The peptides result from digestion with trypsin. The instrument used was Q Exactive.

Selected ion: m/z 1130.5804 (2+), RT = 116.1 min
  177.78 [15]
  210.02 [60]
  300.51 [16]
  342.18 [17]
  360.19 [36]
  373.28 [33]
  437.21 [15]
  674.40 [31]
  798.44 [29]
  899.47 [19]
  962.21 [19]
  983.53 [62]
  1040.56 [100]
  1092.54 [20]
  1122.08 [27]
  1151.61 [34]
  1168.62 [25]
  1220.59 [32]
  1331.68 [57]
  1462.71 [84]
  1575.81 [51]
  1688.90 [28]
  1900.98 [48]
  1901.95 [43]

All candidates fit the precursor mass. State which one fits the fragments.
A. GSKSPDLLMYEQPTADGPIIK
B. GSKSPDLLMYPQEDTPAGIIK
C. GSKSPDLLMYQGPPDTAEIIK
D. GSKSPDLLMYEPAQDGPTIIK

The answer is C.

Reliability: 99%
Assignments:
373.28: y3+
674.40: y6+
983.53: y9+
1040.56: y10+
1168.62: y11+
1331.68: y12+
1462.71: y13+
1575.81: y14+
1688.90: y15+
1900.98: y17+
360.19: b4+
798.44: b8+
1092.54: b10+
1220.59: b11+
1151.61: y11-NH3+
342.18: b4-H2O+
1122.08: prec-NH3++